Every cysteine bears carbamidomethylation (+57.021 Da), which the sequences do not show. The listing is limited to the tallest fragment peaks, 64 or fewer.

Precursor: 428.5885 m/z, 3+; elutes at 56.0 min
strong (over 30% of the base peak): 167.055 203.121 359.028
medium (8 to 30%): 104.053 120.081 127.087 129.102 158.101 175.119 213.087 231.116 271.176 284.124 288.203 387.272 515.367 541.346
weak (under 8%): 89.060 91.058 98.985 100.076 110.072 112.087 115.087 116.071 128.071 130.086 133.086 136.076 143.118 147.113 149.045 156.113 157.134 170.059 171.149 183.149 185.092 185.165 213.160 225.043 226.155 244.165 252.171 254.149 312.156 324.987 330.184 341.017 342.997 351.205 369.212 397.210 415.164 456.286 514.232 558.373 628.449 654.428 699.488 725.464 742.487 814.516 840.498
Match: no peptide assigned
Precursor neutral mass: 1282.744 Da

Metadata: The protease here was trypsin. For these spectra the fragmentation method was HCD.